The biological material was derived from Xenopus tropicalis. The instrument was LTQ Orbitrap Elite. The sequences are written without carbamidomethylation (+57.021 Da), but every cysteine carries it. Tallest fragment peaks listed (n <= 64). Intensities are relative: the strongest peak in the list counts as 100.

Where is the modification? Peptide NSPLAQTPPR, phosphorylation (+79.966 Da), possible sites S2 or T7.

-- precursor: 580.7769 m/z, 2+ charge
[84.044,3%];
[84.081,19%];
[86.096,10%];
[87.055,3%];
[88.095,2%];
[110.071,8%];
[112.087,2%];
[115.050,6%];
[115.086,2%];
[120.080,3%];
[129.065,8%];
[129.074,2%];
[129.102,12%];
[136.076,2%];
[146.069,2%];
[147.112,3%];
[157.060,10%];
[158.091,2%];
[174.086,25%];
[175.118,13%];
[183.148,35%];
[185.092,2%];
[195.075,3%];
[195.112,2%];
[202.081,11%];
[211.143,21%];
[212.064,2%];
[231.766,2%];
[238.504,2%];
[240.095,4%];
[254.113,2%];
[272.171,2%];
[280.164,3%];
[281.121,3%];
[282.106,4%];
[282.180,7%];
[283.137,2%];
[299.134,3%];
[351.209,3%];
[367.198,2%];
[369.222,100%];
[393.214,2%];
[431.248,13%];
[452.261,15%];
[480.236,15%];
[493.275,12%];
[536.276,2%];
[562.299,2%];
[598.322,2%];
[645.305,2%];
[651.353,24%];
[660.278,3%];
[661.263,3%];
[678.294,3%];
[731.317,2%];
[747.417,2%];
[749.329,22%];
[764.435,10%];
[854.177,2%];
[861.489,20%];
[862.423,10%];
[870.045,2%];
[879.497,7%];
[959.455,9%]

The modification is assigned to T7: NSPLAQT(ph)PPR. Judged by b2+ at 202.081, y8++ at 480.236 and y6+ at 749.329, the fit is to T7 and not to S2.

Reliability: 99%
Identified fragments:
ion	m/z
y3+	369.222
int(PL-CO)	183.148
a2+	174.086
y6-H3PO4+	651.353
y6+	749.329
int(PL)	211.143
y8-H3PO4+	861.489
y8++	480.236
y4-H3PO4+	452.261
y8-H3PO4++	431.248
y1+	175.118
b2+	202.081
immonium L/I	86.096
y7-H3PO4+	764.435
y7+	862.423
y8+	959.455
int(PLA)	282.180
b3-NH3+	282.106
y5+	678.294
a1+	87.055
b3-H2O+	281.121
b3+	299.134
immonium Q-NH3	84.044
y5-H2O+	660.278
y5-NH3+	661.263
y3-H2O+	351.209
y1-NH3+	158.091
immonium R-NH3	112.087
int(SP)	185.092
y2+	272.171
y6-H2O+	731.317
int(PP)	195.112